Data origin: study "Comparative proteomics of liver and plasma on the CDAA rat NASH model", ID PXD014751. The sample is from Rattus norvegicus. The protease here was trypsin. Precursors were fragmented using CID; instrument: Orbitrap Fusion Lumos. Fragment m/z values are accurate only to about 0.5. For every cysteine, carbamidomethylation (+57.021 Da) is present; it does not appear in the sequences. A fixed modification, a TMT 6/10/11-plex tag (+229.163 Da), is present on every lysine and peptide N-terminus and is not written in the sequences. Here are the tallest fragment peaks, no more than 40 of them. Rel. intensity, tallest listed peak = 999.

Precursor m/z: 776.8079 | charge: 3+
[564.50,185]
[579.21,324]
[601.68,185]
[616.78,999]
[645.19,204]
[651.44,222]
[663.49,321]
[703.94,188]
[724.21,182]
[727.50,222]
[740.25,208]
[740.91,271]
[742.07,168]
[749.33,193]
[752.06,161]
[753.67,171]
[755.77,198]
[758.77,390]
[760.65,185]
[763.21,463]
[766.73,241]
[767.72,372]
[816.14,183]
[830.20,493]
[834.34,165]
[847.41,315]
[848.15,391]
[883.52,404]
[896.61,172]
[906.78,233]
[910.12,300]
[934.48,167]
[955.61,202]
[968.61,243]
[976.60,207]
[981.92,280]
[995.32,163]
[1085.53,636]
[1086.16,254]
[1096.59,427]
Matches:
  YSAFLVADKVIVTSK (prob. 0.98)
Elemental formula: C101[13C]12H185N20[15N]3O28
Calculated mass: 2327.4073 Da
Matched intensity: 24%
Backbone bonds with an ion: 5 of 14
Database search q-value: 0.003
From protein: Endoplasmin (Hsp90b1, Q66HD0)
Residues: 200-214
Precursor neutral mass: 2327.402 Da
Peptide ends: one end was not made by the enzyme
Order taken from the database: Y1-F4, L5-D8, V10-I11, T13-K15
Assigned peaks:
616.78  y7²⁺
1096.59  b8
883.52  b12²⁺
663.49  y4
727.50  b9²⁺
564.50  y3
816.14  y11²⁺